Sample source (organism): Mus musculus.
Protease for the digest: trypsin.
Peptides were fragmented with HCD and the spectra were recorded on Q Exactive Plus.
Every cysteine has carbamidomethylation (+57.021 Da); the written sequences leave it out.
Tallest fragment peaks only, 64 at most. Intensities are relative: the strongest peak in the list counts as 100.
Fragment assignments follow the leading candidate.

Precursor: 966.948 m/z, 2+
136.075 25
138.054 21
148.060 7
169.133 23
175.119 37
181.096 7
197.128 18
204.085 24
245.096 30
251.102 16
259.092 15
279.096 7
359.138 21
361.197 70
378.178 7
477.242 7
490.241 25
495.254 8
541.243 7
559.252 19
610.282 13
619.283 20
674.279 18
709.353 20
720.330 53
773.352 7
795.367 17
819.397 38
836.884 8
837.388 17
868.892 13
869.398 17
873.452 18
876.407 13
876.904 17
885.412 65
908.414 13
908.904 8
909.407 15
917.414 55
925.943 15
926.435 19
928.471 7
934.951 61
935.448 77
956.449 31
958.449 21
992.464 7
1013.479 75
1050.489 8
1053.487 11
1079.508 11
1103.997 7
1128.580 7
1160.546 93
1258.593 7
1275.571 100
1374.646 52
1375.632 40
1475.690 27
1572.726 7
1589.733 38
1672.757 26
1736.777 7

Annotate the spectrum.
169.133 = a2, 175.119 = y1, 197.128 = b2, 245.096 = int. PM[Oxidation], 259.092 = int. EE, 359.138 = int. PM[Oxidation]N, 361.197 = y2, 490.241 = y3, 495.254 = b5-CH4SO, 541.243 = b5-H2O, 559.252 = b5, 619.283 = y4, 674.279 = int. PM[Oxidation]NTVD, 709.353 = b7-CH4SO, 720.330 = y5, 773.352 = b7, 795.367 = y13²⁺, 819.397 = y6, 836.884 = y14-CH4SO²⁺, 868.892 = y14²⁺, 869.398 = y14²⁺+i, 885.412 = y15-CH4SO²⁺, 908.414 = y15-H2O²⁺, 908.904 = y15-NH3²⁺, 909.407 = y15-NH3²⁺+i, 917.414 = y15²⁺, 934.951 = precursor-CH4SO²⁺, 935.448 = precursor-CH4SO²⁺+i, 956.449 = y7, 958.449 = precursor-NH3²⁺, 1013.479 = y8, 1160.546 = y9, 1275.571 = y10, 1374.646 = y11, 1475.690 = y12, 1589.733 = y13, 1736.777 = y14

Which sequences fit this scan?
  VPM[Oxidation]NTVDFGHVTEEWR (99%)